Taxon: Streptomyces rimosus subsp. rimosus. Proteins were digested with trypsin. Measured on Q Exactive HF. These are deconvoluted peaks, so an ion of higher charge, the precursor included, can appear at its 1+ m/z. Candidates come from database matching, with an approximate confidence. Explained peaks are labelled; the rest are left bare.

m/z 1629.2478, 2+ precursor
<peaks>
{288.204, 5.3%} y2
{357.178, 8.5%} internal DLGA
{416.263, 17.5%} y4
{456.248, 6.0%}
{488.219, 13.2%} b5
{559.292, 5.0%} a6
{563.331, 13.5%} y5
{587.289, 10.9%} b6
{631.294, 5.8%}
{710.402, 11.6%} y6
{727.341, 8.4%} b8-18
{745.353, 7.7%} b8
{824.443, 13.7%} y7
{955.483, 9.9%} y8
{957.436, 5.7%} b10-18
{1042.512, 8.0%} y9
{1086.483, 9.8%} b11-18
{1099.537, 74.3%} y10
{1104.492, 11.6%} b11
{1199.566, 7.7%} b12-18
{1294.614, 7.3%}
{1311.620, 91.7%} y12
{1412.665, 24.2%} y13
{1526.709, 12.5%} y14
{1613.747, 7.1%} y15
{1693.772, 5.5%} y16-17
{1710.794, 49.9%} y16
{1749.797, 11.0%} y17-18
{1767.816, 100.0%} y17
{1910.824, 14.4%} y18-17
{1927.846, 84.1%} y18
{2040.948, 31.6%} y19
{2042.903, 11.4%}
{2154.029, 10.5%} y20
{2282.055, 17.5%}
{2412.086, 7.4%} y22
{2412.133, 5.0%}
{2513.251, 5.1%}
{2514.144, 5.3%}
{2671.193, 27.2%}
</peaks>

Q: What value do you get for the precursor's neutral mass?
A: In daltons, 3256.481, from (m/z − 1.00728) × 2.

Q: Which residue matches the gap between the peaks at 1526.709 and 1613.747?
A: gap=87.038; residue=serine (S); residue mass=87.032

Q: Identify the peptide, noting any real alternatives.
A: MDLGAVGTTEEILC(+57.02)GPSNTPDGSMNFFGALR
Certainty: very high, 99%
Competing matches: nothing close